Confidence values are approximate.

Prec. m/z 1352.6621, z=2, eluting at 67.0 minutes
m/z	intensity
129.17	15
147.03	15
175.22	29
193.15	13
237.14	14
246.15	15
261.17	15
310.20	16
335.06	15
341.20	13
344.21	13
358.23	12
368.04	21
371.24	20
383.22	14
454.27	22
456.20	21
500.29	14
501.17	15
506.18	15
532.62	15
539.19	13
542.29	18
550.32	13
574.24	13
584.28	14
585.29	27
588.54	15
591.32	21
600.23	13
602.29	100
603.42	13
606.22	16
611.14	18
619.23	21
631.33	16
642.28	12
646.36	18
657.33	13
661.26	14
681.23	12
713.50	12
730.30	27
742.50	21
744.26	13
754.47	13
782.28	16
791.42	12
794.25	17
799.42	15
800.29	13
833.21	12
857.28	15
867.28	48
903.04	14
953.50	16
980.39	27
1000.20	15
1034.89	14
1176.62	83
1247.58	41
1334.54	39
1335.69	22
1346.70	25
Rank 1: GGLMNYYGTTYHVAPVIHQPGIC(cam)R (99%)
Modified residues: carbamidomethylation on C23
Molecular formula: C121H182N34O33S2
Calculated mass: 2703.3050 Da
Error: +1.7 ppm
Matched intensity: 43%
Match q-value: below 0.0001
Protein match: Uncharacterized protein (SPN3US_0077, G5DEH0)
Residues: 130-153
Neutral mass: 2703.310 Da
Matched peaks: 175.22 (y(1)) | 335.06 (y(2)) | 341.20 (b(4)-H2O) | 456.20 (b(5)-NH3) | 584.28 (y(5)-H2O) | 602.29 (y(5)) | 603.42 (y(5) M+1) | 619.23 (b(6)-NH3) | 730.30 (y(6)) | 742.50 (y(13)^2+) | 782.28 (b(7)-NH3) | 799.42 (b(7)) | 867.28 (y(7)) | 953.50 (y(17)^2+) | 980.39 (y(8)) | 1176.62 (y(10)) | 1247.58 (y(11)) | 1346.70 (y(12))

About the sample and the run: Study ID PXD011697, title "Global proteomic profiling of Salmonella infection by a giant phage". The sample was sourced from Salmonella phage SPN3US. Recorded for this sample: material: cells; medium: M9CA medium with glucose. Proteolytic enzyme: trypsin. MS used: Orbitrap Fusion Lumos. Low-resolution MS/MS; allow 0.5 m/z on fragment masses.